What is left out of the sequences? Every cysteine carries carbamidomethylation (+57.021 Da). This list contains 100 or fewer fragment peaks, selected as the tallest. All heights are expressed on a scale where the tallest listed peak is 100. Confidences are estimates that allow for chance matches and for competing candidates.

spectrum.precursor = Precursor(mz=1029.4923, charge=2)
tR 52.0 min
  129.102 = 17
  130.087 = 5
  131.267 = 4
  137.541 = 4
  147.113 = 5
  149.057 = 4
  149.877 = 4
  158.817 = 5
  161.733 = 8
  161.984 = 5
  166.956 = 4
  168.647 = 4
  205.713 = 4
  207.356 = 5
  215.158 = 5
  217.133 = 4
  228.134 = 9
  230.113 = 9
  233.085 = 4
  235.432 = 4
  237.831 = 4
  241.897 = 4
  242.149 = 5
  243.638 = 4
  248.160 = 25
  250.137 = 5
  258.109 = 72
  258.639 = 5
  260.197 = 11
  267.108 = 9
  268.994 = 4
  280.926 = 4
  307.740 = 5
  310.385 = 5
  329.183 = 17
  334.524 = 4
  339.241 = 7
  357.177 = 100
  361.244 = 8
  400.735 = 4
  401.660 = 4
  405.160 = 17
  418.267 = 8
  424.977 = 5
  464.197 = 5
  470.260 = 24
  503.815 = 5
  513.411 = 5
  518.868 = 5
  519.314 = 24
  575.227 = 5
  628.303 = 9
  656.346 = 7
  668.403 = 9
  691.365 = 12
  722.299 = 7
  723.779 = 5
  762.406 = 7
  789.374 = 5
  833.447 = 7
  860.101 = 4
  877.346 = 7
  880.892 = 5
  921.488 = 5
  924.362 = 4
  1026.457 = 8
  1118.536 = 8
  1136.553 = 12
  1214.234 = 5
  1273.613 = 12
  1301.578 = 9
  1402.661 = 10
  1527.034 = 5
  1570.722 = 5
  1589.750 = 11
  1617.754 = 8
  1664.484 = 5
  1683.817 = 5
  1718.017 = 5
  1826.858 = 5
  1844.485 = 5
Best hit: [Carbamyl]-DVVIWEHTDSAAGDTGITK
ID confidence: 0.99
Precursor error: -0.1 ppm
Explained intensity: 57%
Bonds covered: 14 of 18
Protein: Terminal uridylyltransferase 7 (TUT7, Q5VYS8)
Protein positions: 505-523
Stretches of unproven order: D1-V2, T8-S10, G13-D14
Fragment annotation: y1 at 147.113 | y2 at 248.160 | y3 at 361.244 | y4 at 418.267 | y5 at 519.314 | y7 at 691.365 | y8 at 762.406 | y9 at 833.447 | y12 at 1136.553 | y13 at 1273.613 | y14 at 1402.661 | b2 at 258.109 | b3 at 357.177 | b4 at 470.260 | b5 at 656.346 | y1-H2O at 129.102 | y1-NH3 at 130.087 | y12-H2O at 1118.536 | y13-H2O 2+ at 628.303 | y15-H2O at 1570.722 | y16-H2O at 1683.817 | a2 at 230.113 | a3 at 329.183 | EH internal at 267.108

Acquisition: The sample comes from Homo sapiens. Sample details: clinical group: histologically normal; time: adult; material: monocytes; extract: basic reversed-phase peptide fractionation; method: basic reversed-phase fractionation, LTQ Orbitrap Elite; fraction: 20. Peptides were generated by digestion with trypsin. Tandem mass spectra were obtained by HCD.